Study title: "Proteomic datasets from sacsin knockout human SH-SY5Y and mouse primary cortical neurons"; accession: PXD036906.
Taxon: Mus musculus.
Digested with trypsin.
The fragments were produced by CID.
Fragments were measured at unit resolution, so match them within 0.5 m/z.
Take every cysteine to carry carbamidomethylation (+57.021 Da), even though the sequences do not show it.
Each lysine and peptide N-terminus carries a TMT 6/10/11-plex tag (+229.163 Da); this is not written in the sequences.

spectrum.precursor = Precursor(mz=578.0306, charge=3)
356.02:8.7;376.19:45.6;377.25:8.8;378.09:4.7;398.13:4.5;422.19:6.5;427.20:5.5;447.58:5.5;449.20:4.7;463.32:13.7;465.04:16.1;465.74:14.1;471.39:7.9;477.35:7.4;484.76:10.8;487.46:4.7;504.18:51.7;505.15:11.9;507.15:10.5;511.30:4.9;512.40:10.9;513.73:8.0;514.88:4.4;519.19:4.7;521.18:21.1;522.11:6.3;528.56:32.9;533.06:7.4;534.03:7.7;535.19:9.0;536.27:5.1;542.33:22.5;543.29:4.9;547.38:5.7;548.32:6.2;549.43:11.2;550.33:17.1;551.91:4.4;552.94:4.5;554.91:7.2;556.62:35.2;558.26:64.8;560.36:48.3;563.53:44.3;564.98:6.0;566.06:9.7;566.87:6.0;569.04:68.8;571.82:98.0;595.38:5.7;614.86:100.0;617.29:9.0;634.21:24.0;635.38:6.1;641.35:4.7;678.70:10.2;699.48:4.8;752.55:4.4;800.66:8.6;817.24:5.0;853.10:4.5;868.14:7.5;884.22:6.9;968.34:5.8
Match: VLAQIVDFLQK
Match confidence: secure
Molecular formula: C76[13C]8H140N16[15N]2O20
Mass error: -0.0 ppm
Share of listed intensity explained: 32%
Bonds covered: 5 of 10
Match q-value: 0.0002
From protein: Ubiquitin carboxyl-terminal hydrolase 45 (Usp45, Q8K387)
Location: 142-152
Identified fragments:
376.19 → y1
504.18 → y2
617.29 → y3
641.35 → b4
484.76 → b7^2+
558.26 → b8^2+
614.86 → b9^2+
678.70 → b10^2+
549.43 → b8-H2O^2+
377.25 → y1 isotope
505.15 → y2 isotope